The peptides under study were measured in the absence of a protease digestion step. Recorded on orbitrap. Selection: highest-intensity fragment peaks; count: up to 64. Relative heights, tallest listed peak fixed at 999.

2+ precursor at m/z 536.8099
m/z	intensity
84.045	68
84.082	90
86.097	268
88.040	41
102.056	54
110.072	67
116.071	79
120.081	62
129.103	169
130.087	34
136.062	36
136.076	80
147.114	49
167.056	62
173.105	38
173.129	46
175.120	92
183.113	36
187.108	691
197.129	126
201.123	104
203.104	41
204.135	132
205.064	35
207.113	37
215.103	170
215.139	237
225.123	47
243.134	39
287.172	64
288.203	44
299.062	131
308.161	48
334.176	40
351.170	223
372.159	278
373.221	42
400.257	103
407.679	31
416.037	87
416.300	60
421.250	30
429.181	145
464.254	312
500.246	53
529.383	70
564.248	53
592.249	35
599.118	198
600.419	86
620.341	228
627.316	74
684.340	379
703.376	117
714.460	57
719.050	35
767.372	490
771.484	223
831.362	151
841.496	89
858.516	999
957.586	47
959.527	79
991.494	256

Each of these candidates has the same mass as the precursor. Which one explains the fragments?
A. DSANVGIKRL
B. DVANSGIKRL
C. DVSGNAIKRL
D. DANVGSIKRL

It is C, DVSGNAIKRL.

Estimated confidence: 99%
Interpreted peaks:
84.082 → imm(K-NH3)
86.097 → imm(L/I)
88.040 → a1
187.108 → a2
215.103 → b2
288.203 → y2
416.300 → y3
421.250 → y8-NH3²⁺
529.383 → y4
600.419 → y5
714.460 → y6
771.484 → y7
841.496 → y8-NH3
858.516 → y8
957.586 → y9